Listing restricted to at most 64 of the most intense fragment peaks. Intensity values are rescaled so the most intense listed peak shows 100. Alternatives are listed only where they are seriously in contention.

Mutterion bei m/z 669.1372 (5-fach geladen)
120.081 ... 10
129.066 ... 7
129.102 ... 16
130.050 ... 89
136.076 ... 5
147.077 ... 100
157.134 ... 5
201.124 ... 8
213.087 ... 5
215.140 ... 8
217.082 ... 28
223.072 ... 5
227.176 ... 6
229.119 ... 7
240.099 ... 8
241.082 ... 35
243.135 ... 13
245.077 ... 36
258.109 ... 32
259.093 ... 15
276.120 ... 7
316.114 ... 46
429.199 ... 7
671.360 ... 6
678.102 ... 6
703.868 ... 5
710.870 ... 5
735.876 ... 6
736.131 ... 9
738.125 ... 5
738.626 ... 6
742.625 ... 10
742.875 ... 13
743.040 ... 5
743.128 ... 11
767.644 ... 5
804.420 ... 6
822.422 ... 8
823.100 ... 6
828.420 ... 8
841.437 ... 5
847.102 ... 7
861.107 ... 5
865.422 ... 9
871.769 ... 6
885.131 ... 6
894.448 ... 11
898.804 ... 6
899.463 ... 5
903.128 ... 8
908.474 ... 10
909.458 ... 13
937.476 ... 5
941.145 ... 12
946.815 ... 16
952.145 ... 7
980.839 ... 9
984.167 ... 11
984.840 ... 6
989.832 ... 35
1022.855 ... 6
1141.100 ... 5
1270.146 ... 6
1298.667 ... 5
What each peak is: y1 = 147.077; y2 = 276.120; b2 = 245.077; b3 = 316.114; b4 = 429.199; b21+++ = 828.420; b22++ = 1298.667; b24+++ = 946.815; b25+++ = 989.832; b26+++ = 1022.855; y1-H2O = 129.066; y1-NH3 = 130.050; y2-H2O = 258.109; y2-NH3 = 259.093; y7-H2O = 841.437; a2 = 217.082; int SL = 201.124; int IT = 215.140; int LL = 227.176; int EV = 229.119; int EL = 243.135; immonium F = 120.081; immonium Y = 136.076
Assignment: DEAITYKC(+57.02)PKDREGKSSLFKELLEEVEQ (0.90)
Elemental formula: C145H233N37O51S
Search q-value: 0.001

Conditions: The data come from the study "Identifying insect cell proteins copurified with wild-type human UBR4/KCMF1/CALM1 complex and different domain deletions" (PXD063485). The biological material was derived from Trichoplusia ni. Experimental condition: strain: High Five cells; material: purified recombinant human UBR4/KCMF1/CALM1 complex with copurified insect proteins; extract: HisTrap affinity and size-exclusion purification. Digestion enzyme: Asp-N. Fragment spectra were generated by HCD and measured on Orbitrap Exploris 480.